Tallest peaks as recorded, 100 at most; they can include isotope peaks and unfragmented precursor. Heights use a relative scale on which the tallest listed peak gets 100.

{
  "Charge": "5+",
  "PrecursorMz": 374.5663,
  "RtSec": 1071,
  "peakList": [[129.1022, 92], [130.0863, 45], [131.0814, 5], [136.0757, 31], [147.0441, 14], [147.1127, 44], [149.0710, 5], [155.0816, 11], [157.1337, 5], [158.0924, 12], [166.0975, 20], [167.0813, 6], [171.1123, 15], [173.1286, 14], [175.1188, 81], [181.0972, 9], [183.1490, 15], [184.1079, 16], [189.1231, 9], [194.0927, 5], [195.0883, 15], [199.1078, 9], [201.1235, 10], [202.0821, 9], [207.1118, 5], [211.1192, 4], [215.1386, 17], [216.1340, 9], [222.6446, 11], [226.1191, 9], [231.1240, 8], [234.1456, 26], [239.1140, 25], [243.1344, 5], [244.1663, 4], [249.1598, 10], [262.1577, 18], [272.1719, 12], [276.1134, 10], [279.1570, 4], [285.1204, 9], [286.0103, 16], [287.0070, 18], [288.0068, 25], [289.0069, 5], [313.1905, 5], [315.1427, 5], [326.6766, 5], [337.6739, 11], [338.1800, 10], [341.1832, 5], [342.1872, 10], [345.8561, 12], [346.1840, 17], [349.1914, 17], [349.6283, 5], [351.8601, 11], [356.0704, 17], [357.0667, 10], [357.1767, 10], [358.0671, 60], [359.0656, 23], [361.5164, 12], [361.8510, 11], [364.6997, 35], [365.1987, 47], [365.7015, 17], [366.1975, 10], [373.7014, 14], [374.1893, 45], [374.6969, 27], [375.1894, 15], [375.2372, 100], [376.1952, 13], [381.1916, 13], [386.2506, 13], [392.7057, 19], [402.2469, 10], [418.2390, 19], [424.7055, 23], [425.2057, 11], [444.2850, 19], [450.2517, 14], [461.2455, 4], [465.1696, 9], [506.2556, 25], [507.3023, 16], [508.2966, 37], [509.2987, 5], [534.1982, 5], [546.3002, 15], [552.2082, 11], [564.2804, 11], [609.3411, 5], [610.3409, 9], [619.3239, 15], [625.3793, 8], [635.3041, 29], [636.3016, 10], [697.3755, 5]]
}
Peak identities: 175.1188 y1, 450.2517 y3, 337.6739 y5^2+, 381.1916 y6^2+, 424.7055 y7^2+, 285.1204 b5^2+, 158.0924 y1-17, 386.2506 y3-64, 610.3409 y5-64, 697.3755 y6-64, 349.1914 y6-64^2+, 392.7057 y7-64^2+, 465.1696 b4-17, 552.2082 b5-17, 276.1134 b5-18^2+, 349.6283 b6-18^2+, 425.2057 y7^2+ M+1
Suggested sequence: QTHDSM[Oxidation]ASFSSSHM[Oxidation]KR
Certainty: 90%
Modifications: oxidation on M6 and oxidation on M14; Calculated mass: 1867.7941 Da; Mass error: +0.5 ppm; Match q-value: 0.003; From protein: Cell division control protein 24 (CDC24, P11433); Position in protein: 712-727; Neutral mass: 1867.795 Da

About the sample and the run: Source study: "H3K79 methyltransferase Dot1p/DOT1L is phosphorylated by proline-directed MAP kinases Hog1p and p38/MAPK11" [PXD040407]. Taxonomy: Saccharomyces cerevisiae. Sample conditions: material: purified Dot1p protein (gel band). Digestion protease: trypsin. The mass spectrometer was Q Exactive HF.